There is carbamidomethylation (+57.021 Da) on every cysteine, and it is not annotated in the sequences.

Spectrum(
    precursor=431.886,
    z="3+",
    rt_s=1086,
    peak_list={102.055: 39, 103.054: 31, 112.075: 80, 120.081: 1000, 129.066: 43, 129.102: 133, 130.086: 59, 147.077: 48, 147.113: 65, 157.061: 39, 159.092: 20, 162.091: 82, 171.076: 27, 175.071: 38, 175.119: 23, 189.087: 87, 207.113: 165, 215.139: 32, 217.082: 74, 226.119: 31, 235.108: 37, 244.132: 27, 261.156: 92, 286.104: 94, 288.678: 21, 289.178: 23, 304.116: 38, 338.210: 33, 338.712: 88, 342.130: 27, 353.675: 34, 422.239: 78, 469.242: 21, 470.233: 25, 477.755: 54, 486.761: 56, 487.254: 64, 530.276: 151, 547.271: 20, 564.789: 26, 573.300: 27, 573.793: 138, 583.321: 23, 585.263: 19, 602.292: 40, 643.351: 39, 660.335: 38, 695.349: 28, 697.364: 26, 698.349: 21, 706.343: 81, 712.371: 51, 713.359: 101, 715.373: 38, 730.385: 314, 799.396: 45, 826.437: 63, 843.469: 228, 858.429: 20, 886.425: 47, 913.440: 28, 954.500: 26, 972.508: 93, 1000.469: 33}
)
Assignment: FSSEISRPENK
ID confidence: 0.99
Modified residues: none | Intensity explained: 76% | Cleavages seen: 9 of 10 | From protein: Thylakoid lumenal 29 kDa protein (KIW84_022219, A0A9D4YA34) | Location: 146-156 | Order not shown by the fragments: P8-E9
Fragment annotation: 102.055 = immonium E, 120.081 = immonium F, 129.102 = y1-H2O+, 130.086 = y1-NH3+, 147.077 = int(SS-CO), 147.113 = y1+, 157.061 = int(SS-H2O), 175.071 = int(SS), 189.087 = int(SE-CO), 207.113 = a2+, 217.082 = int(SE), 235.108 = b2+, 244.132 = y4++, 261.156 = y2+, 286.104 = int(SSE-H2O), 304.116 = int(SSE), 422.239 = y7++, 469.242 = y4-H2O+, 470.233 = int(SRPE), 477.755 = y8-H2O++, 486.761 = y8++, 487.254 = y4+, 530.276 = y9++, 564.789 = y10-H2O++, 573.793 = y10++, 643.351 = y5+, 712.371 = y6-H2O+, 713.359 = y6-NH3+, 730.385 = y6+, 826.437 = y7-NH3+, 843.469 = y7+, 954.500 = y8-H2O+, 972.508 = y8+

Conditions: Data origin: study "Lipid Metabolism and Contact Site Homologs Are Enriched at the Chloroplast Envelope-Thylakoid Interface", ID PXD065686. Organism: Lathyrus oleraceus. The protein sample was treated with trypsin for digestion. For these measurements the instrument was Orbitrap Eclipse.